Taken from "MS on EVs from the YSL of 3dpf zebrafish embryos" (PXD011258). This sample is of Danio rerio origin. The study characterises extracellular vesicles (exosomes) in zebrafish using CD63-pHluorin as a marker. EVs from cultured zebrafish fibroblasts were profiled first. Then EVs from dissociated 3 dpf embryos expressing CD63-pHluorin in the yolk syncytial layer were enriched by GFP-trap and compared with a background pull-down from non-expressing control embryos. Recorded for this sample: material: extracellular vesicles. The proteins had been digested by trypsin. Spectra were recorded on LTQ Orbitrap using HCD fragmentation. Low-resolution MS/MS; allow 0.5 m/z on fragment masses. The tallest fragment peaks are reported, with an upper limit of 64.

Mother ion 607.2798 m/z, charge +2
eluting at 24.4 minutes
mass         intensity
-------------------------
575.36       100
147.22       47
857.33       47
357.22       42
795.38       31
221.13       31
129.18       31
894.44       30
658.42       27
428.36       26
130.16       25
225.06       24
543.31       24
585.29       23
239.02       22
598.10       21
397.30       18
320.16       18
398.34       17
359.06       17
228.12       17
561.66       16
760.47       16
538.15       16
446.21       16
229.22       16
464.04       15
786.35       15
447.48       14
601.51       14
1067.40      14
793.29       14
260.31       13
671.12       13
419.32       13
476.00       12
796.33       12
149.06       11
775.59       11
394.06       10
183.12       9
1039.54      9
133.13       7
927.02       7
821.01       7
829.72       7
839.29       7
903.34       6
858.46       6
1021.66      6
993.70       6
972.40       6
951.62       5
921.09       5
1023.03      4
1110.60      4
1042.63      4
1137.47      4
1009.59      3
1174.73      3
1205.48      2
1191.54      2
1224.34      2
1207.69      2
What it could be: {"[+57.0215]-DM[+15.9949]VHDDAPLK": 0.60, "D[+57.0215]M[+15.9949]VHDDAPLK": 0.30}
Measured neutral mass: 1212.545 Da
Annotation, assuming the first: y1-H2O+ (129.18), y1+ (147.22), y2+ (260.31), b2+ (320.16), y3+ (357.22), b3+ (419.32), y4+ (428.36), b4-H2O+ (538.15), y5+ (543.31), prec-H2O++ (598.10), y6+ (658.42), b5+ (671.12), b6+ (786.35), y7+ (795.38), y7+ iso1 (796.33), b7-H2O+ (839.29), b7+ (857.33), b7+ iso1 (858.46), y8+ (894.44), b9+ (1067.40)